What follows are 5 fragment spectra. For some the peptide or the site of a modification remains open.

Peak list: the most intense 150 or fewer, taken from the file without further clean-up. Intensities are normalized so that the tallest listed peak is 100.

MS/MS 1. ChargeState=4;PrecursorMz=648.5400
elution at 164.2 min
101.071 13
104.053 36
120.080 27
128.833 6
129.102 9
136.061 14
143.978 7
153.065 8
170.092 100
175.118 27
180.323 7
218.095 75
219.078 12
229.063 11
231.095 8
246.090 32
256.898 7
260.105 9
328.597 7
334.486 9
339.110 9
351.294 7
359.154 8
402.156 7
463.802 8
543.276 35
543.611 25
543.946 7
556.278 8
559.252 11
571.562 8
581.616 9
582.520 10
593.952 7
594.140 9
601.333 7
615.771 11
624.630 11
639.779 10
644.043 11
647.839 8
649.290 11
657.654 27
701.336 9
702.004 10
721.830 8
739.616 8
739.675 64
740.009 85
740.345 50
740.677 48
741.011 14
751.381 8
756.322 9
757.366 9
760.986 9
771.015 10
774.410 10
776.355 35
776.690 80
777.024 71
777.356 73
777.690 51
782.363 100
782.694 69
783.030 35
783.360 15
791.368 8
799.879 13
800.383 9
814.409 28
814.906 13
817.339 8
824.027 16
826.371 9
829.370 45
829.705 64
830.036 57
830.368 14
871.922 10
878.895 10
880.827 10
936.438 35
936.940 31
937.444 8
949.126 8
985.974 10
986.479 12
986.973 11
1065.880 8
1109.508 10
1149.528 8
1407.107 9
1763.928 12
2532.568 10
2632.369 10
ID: NMQ[+0.9840]DMVEDYRNKYEDEINKR 95%
PTMs: deamidation on Q3 | Monoisotopic mass: 2590.1428 Da | Matched intensity: 36% | Cleavages seen: 10 of 19
Peaks accounted for: y1 (175.118); y6 (774.410); y12²⁺ (814.409); y12³⁺ (543.276); y13²⁺ (871.922); y13³⁺ (581.616); y14²⁺ (936.438); y14³⁺ (624.630); y15²⁺ (985.974); y15³⁺ (657.654); y16³⁺ (701.336); y17³⁺ (739.675); y19³⁺ (826.371); b2 (246.090); b2-NH3 (229.063); a2 (218.095); prec-H2O⁴⁺ (644.043); immonium M (104.053); y12³⁺ iso1 (543.611); y12³⁺ iso2 (543.946); y17³⁺ iso1 (740.009); y17³⁺ iso2 (740.345); y17³⁺ iso3 (740.677); y12²⁺ iso1 (814.906); y14²⁺ iso1 (936.940); y14²⁺ iso2 (937.444); y15²⁺ iso1 (986.479); y15²⁺ iso2 (986.973)

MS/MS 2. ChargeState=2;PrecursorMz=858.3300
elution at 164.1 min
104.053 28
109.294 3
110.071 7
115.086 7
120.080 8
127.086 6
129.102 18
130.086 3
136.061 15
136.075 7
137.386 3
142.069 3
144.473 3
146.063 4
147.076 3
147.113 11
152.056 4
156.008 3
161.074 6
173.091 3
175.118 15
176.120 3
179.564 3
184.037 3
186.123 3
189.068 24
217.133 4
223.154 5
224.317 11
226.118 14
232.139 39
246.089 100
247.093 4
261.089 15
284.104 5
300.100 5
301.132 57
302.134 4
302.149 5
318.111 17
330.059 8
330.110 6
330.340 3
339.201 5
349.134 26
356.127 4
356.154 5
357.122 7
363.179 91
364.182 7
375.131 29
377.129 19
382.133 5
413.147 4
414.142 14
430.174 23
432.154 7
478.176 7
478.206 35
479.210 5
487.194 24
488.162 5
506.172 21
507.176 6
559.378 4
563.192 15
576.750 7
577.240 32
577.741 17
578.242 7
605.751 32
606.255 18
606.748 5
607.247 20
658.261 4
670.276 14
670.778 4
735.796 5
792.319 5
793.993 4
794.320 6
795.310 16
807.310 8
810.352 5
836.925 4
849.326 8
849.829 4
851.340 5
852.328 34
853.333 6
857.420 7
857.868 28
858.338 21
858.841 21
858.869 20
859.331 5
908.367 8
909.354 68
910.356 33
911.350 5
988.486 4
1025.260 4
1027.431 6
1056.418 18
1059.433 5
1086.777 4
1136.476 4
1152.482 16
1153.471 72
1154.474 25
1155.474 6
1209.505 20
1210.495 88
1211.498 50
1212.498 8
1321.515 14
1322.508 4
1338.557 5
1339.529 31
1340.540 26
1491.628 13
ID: MGGMEGPFGGGMEN[+0.9840]MGR 99%
PTMs: deamidation on N14 | Monoisotopic mass: 1714.6572 Da | Matched intensity: 70% | Cleavages seen: 14 of 16
Peaks accounted for: y1 (175.118); y2 (232.139); y3 (363.179); y4 (478.206); y5 (607.247); y7 (795.310); y8 (852.328); y9 (909.354); y10 (1056.418); y11 (1153.471); y11²⁺ (577.240); y12 (1210.495); y12²⁺ (605.751); y13 (1339.529); y13²⁺ (670.276); y14²⁺ (735.796); b2 (189.068); b3 (246.089); b4 (377.129); b5 (506.172); b6 (563.192); b8 (807.310); y13-H2O (1321.515); b5-H2O (488.162); a2 (161.074); a4 (349.134); a5 (478.176); prec-H2O²⁺ (849.326); prec²⁺ (858.338); int(ME) (261.089); int(GME-H2O) (300.100); int(GPF) (302.149); int(GME) (318.111); int(GGME) (375.131); immonium M (104.053); immonium F (120.080); y1 iso1 (176.120); b3 iso1 (247.093); y3 iso1 (364.182); y4 iso1 (479.210); b5 iso1 (507.176); y11²⁺ iso1 (577.741); y11²⁺ iso2 (578.242); y12²⁺ iso1 (606.255); y13²⁺ iso1 (670.778); prec-H2O²⁺ iso1 (849.829); y8 iso1 (853.333); prec²⁺ iso1 (858.841); y9 iso1 (910.356); y11 iso1 (1154.474); y11 iso2 (1155.474); y12 iso1 (1211.498); y12 iso2 (1212.498); y13-H2O iso1 (1322.508); y13 iso1 (1340.540)

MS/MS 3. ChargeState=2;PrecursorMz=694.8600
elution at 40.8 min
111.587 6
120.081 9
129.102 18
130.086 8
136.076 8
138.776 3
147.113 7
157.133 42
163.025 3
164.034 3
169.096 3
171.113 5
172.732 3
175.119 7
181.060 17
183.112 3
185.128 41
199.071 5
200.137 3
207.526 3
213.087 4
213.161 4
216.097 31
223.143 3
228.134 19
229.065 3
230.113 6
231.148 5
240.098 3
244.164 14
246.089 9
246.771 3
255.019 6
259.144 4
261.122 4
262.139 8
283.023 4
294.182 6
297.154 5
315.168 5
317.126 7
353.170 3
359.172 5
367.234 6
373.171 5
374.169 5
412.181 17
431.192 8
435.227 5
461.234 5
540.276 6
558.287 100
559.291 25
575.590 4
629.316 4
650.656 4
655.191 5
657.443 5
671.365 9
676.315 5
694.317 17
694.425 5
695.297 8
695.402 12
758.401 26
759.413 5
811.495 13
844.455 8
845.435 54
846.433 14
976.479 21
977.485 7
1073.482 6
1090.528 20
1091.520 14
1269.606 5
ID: ALINMSSLPAQDK isolated at M+1 80% / ALIN[+0.9840]MSSLPAQDK 10%
A deamidated peptide is hard to tell from a heavier isotope of the unmodified one.
Peaks accounted for, taking the likeliest candidate: y1 (147.113); y2 (262.139); y4 (461.234); y5 (558.287); y6 (671.365); y7 (758.401); y8 (845.435); y9 (976.479); b2 (185.128); y1-H2O (129.102); y1-NH3 (130.086); y3-NH3 (373.171); y5-H2O (540.276); y10-NH3 (1073.482); a2 (157.133); int(PA) (169.096); int(IN-CO) (200.137); int(IN) (228.134); int(NM) (246.089); int(PAQ) (297.154); int(INM) (359.172); int(PAQD) (412.181); y5 iso1 (559.291); y8 iso1 (846.433); y9 iso1 (977.485)

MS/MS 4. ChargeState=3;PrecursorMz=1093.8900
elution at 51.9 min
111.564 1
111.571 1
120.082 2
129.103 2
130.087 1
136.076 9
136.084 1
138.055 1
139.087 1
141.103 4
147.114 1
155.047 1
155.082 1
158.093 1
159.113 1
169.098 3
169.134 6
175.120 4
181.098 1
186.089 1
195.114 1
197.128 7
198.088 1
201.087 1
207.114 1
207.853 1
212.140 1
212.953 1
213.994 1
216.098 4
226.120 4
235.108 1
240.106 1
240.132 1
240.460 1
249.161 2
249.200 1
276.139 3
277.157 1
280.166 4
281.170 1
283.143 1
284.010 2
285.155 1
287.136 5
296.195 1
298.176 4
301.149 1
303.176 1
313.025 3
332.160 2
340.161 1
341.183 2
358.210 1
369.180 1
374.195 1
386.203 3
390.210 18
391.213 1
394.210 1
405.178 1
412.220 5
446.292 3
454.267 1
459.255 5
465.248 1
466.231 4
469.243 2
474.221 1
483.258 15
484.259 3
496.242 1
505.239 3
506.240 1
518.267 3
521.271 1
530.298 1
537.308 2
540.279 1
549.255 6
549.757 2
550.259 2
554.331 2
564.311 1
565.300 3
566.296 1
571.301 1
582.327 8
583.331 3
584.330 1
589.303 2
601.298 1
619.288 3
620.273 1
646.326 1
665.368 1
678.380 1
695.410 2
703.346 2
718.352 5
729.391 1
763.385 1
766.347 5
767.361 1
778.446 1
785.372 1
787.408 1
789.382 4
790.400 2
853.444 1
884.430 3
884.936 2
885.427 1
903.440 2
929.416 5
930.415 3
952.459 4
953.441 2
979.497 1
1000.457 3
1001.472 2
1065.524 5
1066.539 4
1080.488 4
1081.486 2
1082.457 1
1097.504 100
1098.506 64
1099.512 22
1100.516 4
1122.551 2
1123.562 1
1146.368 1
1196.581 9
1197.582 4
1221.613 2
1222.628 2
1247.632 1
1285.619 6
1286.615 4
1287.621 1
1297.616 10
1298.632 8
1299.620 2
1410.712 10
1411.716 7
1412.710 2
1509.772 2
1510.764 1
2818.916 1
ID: M[+15.9949]KETAEAYLGQPVKHAVITVPAYFNDSQR 90%
PTMs: oxidation on M1 | Monoisotopic mass: 3278.6394 Da | Matched intensity: 65% | Cleavages seen: 15 of 28
Peaks accounted for: y1 (175.120); y2 (303.176); y3 (390.210); y4 (505.239); y5 (619.288); y6 (766.347); y7 (929.416); y8 (1000.457); y9 (1097.504); y9²⁺ (549.255); y10 (1196.581); y11 (1297.616); y12 (1410.712); y13 (1509.772); b2 (276.139); b3 (405.178); y1-NH3 (158.093); y9-NH3 (1080.488); b2-CH4SO (212.140); b3-CH4SO (341.183); int(PA-CO) (141.103); int(PA) (169.098); int(PV-CO) (169.134); int(GQ) (186.089); int(PV) (197.128); int(SQ-H2O) (198.088); int(AE) (201.087); int(AY-CO) (207.114); int(SQ) (216.098); int(QP) (226.120); int(AY) (235.108); int(YL-CO) (249.161); int(YL) (277.157); int(TVP-H2O) (280.166); int(GQP) (283.143); int(TVP) (298.176); int(PAY) (332.160); immonium F (120.082); immonium Y (136.076); int(TVP-H2O) iso1 (281.170); y3 iso1 (391.213); y4 iso1 (506.240); y9²⁺ iso1 (549.757); y9²⁺ iso2 (550.259); y7 iso1 (930.415); y9-NH3 iso1 (1081.486); y9 iso1 (1098.506); y9 iso2 (1099.512); y9 iso3 (1100.516); y10 iso1 (1197.582); y12 iso1 (1411.716); y12 iso2 (1412.710); y13 iso1 (1510.764)

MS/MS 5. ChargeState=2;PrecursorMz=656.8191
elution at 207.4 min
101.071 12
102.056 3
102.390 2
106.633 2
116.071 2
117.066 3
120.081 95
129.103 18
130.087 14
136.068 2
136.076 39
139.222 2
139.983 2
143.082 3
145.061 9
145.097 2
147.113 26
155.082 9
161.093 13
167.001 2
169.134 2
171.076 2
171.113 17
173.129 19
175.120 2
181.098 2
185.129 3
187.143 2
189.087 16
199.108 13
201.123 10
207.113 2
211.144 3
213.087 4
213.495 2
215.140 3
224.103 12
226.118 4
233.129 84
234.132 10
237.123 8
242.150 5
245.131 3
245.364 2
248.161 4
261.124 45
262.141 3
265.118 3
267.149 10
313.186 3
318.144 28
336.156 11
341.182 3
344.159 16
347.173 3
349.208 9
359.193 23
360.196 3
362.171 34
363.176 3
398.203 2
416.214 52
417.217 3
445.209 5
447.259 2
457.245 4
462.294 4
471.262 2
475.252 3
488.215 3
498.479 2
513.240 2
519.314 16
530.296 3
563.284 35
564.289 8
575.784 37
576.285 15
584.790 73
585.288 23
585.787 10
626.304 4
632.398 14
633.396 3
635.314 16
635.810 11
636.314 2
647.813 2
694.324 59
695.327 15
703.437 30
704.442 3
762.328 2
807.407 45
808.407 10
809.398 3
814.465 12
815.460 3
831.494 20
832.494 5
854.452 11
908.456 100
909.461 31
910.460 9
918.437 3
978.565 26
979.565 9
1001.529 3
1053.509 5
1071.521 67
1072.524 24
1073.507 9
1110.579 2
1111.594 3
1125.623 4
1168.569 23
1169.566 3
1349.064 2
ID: [+43.0058]-TPYTIMFGPDK 99%
PTMs: carbamylation on the N-terminus | Monoisotopic mass: 1311.6169 Da | Matched intensity: 71% | Cleavages seen: 10 of 10
Peaks accounted for: y1 (147.113); y2 (262.141); y3 (359.193); y4 (416.214); y5 (563.284); y6 (694.324); y7 (807.407); y8 (908.456); y9 (1071.521); y10 (1168.569); y10²⁺ (584.790); b1 (145.061); y1-H2O (129.103); y1-NH3 (130.087); y3-H2O (341.182); y4-H2O (398.203); y9-H2O (1053.509); y10-H2O²⁺ (575.784); b2-H2O (224.103); b4-H2O (488.215); a1 (117.066); prec-H2O²⁺ (647.813); int(GP) (155.082); int(TI-CO) (187.143); int(PD) (213.087); int(TI) (215.140); int(PY-CO) (233.129); int(YT-CO) (237.123); int(IM) (245.131); int(PY) (261.124); int(YT) (265.118); int(PYT-H2O) (344.159); int(PYT) (362.171); int(PYTI) (475.252); immonium F (120.081); immonium Y (136.076); int(PY-CO) iso1 (234.132); y3 iso1 (360.196); int(PYT) iso1 (363.176); y4 iso1 (417.217); y5 iso1 (564.289); y10-H2O²⁺ iso1 (576.285); y10²⁺ iso1 (585.288); y10²⁺ iso2 (585.787); y6 iso1 (695.327); y7 iso1 (808.407); y8 iso1 (909.461); y8 iso2 (910.460); y9 iso1 (1072.524); y10 iso1 (1169.566)

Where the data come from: Taxon: Homo sapiens. Digestion of the proteins employed trypsin. Precursors were fragmented using HCD.